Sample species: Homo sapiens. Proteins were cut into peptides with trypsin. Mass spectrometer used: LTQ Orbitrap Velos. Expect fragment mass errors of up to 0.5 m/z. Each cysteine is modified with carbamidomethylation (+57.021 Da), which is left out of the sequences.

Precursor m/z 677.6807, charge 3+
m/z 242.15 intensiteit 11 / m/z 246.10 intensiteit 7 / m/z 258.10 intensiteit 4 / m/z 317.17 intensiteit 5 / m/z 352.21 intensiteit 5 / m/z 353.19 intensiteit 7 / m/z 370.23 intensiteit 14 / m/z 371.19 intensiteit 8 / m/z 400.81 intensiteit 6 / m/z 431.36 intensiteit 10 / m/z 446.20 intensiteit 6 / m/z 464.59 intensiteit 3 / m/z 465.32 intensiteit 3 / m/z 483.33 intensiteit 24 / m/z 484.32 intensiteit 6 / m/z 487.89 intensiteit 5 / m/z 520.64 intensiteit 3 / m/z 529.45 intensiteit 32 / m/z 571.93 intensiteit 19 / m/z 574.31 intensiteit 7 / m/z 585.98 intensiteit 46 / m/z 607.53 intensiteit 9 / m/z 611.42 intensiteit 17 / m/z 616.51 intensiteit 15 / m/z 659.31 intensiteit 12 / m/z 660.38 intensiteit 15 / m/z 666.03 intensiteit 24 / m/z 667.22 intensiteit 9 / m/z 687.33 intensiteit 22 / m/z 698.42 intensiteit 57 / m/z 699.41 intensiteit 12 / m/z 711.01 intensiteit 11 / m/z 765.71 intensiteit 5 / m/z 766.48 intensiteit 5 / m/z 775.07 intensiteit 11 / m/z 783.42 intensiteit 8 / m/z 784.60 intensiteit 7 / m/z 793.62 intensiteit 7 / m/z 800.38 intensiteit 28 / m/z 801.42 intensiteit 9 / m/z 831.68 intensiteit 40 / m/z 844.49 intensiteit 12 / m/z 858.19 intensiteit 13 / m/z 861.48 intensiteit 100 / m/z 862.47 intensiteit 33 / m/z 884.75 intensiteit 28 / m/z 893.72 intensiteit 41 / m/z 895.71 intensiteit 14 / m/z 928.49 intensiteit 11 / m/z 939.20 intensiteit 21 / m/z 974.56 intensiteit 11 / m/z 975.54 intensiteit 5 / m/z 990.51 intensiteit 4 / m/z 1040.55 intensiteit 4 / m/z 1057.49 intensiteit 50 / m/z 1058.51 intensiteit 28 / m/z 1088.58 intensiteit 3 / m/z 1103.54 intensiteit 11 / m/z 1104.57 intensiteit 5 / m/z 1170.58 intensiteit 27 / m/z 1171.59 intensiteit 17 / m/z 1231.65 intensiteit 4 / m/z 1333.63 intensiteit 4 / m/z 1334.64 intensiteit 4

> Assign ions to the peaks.
242.15: y2, 246.10: b2, 317.17: b3, 352.21: y3-H2O, 353.19: y3-NH3, 370.23: y3, 431.36: y7^2, 446.20: b4, 465.32: y4-H2O, 483.33: y4, 484.32: y4+i, 487.89: y8^2, 529.45: b9^2, 574.31: b5, 585.98: b10^2, 607.53: y10-H2O^2, 611.42: y5, 616.51: y10^2, 659.31: a6, 687.33: b6, 698.42: y6, 699.41: y6+i, 711.01: b12^2, 775.07: b13^2, 783.42: b7-NH3, 793.62: y13^2, 800.38: b7, 801.42: b7+i, 831.68: b14^2, 844.49: y7-NH3, 858.19: y14^2, 861.48: y7, 862.47: y7+i, 893.72: y15^2, 895.71: b15^2, 928.49: b8, 939.20: b16^2, 974.56: y8, 975.54: y8+i, 1040.55: b9-NH3, 1057.49: b9, 1058.51: b9+i, 1103.54: y9, 1104.57: y9+i, 1170.58: b10, 1171.59: b10+i, 1231.65: y10, 1333.63: b11, 1334.64: b11+i

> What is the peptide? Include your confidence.
NMAEQIIQEIYSQIQSK[+8.0142]
How sure: almost certain

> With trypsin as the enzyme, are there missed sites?
It has none.

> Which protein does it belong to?
Transketolase (TKT, P29401), residues 265 to 281.

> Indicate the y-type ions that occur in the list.
y2, y3, y4, y5, y6, y7, y8, y9, y10, y13, y14 and y15.